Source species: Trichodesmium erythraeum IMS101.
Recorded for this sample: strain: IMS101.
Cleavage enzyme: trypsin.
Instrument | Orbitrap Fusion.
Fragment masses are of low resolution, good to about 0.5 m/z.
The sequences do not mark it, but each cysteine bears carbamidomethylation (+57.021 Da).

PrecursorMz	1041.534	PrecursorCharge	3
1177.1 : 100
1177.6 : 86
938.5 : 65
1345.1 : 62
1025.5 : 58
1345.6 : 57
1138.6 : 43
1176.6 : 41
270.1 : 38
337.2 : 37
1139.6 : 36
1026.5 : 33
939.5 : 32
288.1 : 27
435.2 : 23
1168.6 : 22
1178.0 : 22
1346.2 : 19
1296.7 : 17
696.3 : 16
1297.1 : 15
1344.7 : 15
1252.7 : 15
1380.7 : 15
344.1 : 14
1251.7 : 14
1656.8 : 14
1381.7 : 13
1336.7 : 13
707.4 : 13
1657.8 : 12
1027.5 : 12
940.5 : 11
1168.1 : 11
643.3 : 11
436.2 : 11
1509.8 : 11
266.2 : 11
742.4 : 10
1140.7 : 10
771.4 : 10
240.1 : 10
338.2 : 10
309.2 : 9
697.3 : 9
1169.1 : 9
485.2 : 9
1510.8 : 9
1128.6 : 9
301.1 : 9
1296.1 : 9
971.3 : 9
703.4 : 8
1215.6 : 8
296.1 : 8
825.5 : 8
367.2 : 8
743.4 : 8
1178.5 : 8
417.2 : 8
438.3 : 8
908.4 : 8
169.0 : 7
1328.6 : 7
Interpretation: TSVM[Oxidation]PPAAPPTASNKFEEILSPVVGTFYR, probability 0.99
PTMs: oxidation on M4 | Molecular formula: C142H220N34O43S | Intensity explained: 54% | Backbone bonds with an ion: 15 of 28 | Protein: Biotin carboxyl carrier protein of acetyl-CoA carboxylase (Tery_1314, Q116D5) | Protein positions: 74-102 | Organism: Trichodesmium erythraeum | Observed mass: 3121.580 Da
Matched peaks:
| m/z | ion |
|---|---|
| 270.1 | b3-H2O |
| 288.1 | b3 |
| 338.2 | y2 |
| 417.2 | b4-H2O |
| 435.2 | b4 |
| 485.2 | y3 |
| 643.3 | y5 |
| 742.4 | y6 |
| 771.4 | b8 |
| 938.5 | y8 |
| 939.5 | y8+i |
| 1025.5 | y9 |
| 1026.5 | y9+i |
| 1138.6 | y10 |
| 1139.6 | y10+i |
| 1168.1 | y21-NH3^2 or y21-H2O^2 |
| 1177.1 | y21^2 |
| 1251.7 | y11 |
| 1296.7 | y24^2 |
| 1345.1 | y25^2 |
| 1380.7 | y12 |
| 1381.7 | y12+i |
| 1509.8 | y13 |
| 1510.8 | y13+i |
| 1656.8 | y14 |
| 1657.8 | y14+i |